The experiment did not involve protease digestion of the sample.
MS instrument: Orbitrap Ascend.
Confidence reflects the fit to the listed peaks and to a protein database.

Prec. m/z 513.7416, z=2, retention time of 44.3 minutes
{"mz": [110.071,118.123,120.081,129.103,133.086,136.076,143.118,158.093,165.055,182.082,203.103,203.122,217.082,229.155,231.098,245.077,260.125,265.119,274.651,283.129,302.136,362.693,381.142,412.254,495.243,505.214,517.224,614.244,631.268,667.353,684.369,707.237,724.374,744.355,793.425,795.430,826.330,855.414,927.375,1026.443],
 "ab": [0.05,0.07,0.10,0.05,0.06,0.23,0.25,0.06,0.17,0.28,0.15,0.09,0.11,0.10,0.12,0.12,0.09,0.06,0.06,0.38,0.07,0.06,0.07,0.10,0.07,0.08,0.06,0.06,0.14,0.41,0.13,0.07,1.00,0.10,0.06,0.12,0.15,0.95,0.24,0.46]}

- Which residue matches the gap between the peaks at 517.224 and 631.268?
  That is a gap of 114.044, so it matches asparagine (N) (residue mass 114.043).

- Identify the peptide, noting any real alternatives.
  TEASQNITY (prob. 0.99)

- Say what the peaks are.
  182.082 -> y1, 283.129 -> y2, 231.098 -> b2, 302.136 -> b3, 517.224 -> b5, 631.268 -> b6, 744.355 -> b7, 265.119 -> y2-H2O, 614.244 -> b6-NH3, 203.103 -> a2, 136.076 -> Y immonium

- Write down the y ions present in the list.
  y1 and y2.

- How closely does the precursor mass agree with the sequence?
  Using the theoretical m/z of 513.7406, one obtains an error of +2.0 ppm.